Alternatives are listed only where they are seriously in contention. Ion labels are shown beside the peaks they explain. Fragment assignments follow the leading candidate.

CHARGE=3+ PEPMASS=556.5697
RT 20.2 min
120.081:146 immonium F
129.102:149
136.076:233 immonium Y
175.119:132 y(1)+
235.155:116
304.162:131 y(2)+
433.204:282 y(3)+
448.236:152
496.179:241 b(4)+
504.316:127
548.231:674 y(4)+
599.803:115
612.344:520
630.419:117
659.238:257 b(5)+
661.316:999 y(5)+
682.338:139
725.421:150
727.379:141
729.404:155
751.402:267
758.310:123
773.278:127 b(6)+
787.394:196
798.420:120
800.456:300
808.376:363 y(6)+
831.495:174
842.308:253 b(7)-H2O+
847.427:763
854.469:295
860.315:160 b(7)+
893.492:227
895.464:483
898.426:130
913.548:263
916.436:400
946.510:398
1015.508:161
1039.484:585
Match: NHEDYNSFLDEER, 99%
Modified residues: none; Elemental formula: C70H98N20O28; Theoretical neutral mass: 1666.6859 Da; Precursor mass error: +0.8 ppm; Matched intensity: 37%; Bond coverage: 9 of 12; Neutral mass: 1666.687 Da; Order taken from the database: N1-D4

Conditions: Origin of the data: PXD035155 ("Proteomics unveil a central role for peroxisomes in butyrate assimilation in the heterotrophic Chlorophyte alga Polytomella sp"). organism=Polytomella sp. SAG 198.80. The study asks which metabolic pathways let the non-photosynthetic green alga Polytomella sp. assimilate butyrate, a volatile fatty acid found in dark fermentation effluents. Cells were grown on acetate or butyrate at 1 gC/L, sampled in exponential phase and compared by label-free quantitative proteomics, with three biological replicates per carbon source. The proteins were cleaved with trypsin. Analysis was carried out on Q Exactive HF.